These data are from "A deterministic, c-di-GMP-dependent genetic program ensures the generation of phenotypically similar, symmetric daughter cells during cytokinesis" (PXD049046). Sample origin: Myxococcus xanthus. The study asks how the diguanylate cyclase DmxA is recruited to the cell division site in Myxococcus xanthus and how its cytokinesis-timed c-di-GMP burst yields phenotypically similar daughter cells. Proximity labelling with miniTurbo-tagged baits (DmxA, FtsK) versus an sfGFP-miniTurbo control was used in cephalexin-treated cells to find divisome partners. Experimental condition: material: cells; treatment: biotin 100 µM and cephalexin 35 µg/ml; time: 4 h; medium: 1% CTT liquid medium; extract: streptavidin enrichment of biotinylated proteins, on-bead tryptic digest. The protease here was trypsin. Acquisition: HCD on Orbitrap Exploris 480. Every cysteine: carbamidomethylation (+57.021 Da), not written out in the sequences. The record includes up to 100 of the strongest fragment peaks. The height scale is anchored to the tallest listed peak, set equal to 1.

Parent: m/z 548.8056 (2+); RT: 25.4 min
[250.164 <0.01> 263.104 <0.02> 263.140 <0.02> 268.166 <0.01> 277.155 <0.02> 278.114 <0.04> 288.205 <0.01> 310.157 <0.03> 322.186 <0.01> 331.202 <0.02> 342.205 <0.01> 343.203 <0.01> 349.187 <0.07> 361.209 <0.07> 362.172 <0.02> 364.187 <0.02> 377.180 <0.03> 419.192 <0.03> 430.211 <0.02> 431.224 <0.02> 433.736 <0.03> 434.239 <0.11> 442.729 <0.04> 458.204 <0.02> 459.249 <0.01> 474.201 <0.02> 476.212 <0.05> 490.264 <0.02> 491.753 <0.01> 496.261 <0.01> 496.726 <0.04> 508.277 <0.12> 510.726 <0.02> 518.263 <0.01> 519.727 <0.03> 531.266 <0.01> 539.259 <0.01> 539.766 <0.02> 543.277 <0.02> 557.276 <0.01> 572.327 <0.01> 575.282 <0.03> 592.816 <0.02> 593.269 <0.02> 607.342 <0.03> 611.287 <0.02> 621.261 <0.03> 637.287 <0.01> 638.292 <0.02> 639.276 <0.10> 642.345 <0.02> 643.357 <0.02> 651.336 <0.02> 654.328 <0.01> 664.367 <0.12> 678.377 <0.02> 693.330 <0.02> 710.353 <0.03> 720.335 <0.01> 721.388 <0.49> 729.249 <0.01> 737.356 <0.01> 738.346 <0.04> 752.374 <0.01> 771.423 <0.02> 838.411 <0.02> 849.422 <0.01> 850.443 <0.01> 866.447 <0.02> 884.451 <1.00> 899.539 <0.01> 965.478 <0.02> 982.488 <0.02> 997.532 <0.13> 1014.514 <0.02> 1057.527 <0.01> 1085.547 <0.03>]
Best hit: VLYGGVFDVK (firm, 99%)
Mods: none
Formula: C53H81N11O14
Theoretical neutral mass: 1095.5964 Da
Explained intensity: 62%
Backbone bonds with an ion: 7 of 9
Measured neutral mass: 1095.597 Da
Residues whose order the peaks leave open: D8-K10
Interpreted peaks: 884.45 = y8, 721.39 = y7, 997.53 = y9, 664.37 = y6, 508.28 = y4, 361.21 = y3, 442.73 = y8++, 278.11 = int. YGG, 377.18 = int. YGGV, 419.19 = int. GVFD, 607.34 = y5, 362.17 = int. VFD, 490.26 = b5, 277.16 = int. LY, 263.10 = int. FD, 866.45 = y8-H2O
Further peaks fit a co-eluting peptide: SLYVVAQDQALHFR (3+, m/z 549.63): 322.19 = y2, 364.19 = b3, 459.25 = y3, 572.33 = y4, 771.42 = y6, 1014.51 = y8, 1085.55 = y9